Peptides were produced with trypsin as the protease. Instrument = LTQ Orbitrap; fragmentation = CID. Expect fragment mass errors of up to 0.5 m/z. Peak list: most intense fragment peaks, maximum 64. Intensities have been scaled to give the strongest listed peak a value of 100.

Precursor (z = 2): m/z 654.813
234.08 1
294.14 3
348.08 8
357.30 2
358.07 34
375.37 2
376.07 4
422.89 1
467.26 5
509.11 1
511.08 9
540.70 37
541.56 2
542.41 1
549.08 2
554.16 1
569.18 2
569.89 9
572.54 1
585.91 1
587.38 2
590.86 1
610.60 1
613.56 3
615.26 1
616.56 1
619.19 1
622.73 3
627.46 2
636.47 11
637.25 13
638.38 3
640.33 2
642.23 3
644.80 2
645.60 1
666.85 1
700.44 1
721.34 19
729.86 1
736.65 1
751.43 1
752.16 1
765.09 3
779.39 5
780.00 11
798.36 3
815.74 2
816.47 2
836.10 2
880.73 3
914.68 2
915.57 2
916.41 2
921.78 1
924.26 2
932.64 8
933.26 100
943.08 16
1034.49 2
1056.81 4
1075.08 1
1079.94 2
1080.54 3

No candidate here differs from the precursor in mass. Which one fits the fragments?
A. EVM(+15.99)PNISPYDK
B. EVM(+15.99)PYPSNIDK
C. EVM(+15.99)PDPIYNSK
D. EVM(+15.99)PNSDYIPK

Option C.

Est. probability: 0.99
Fragment matches: 348.08: y3 or a3, 358.07: b3-18, 376.07: b3, 467.26: y8^2, 511.08: y4, 540.70: y9^2, 721.34: y6, 798.36: b7, 916.41: y8-17, 933.26: y8, 1080.54: y9